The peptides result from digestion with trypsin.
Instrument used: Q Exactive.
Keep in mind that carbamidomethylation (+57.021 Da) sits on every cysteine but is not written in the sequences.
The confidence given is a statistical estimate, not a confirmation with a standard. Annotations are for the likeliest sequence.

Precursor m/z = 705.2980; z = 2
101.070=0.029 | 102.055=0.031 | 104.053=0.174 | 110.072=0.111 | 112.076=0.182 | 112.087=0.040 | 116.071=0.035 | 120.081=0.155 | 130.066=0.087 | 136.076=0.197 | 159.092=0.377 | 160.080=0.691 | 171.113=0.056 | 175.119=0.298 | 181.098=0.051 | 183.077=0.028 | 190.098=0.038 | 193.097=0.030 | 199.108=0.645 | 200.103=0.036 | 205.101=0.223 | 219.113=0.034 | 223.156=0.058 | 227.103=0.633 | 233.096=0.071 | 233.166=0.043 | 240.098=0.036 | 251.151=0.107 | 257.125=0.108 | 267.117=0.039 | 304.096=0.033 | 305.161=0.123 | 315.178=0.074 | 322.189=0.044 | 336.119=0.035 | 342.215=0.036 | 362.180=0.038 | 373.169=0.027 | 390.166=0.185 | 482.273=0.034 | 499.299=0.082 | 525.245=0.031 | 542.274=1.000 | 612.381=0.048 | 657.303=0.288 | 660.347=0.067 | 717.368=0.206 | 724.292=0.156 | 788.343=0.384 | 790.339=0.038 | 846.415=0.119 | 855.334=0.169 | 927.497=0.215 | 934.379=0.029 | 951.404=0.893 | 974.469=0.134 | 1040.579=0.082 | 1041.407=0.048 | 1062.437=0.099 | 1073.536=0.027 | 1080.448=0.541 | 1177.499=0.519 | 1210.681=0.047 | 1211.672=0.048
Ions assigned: 175.119: y1, 322.189: y2, 542.274: y4, 657.303: y5, 788.343: y6, 951.404: y7, 1080.448: y8, 1177.499: y9, 233.096: b2, 305.161: y2-NH3, 525.245: y4-NH3, 934.379: y7-NH3, 1062.437: y8-H2O, 205.101: a2, 171.113: TP-CO internal, 181.098: TP-H2O internal, 199.108: TP internal, 227.103: PE internal, 304.096: MDG internal, 336.119: DGY internal, 390.166: PEY internal, 102.055: immonium E, 104.053: immonium M, 112.087: immonium R-NH3, 120.081: immonium F, 136.076: immonium Y
Top candidate: MTPEYMDGYFR
Est. probability: 0.99
Monoisotopic mass: 1408.5792 Da; Error: +1.6 ppm; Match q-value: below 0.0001
Likely co-fragmented peptide: HLEDNDMWVQEGPTTWR/3 at m/z 705.32, with 251.151: b2, 660.347: y5, 717.368: y6, 724.292: b6, 846.415: y7, 855.334: b7, 974.469: y8, 1041.407: b8, 1073.536: y9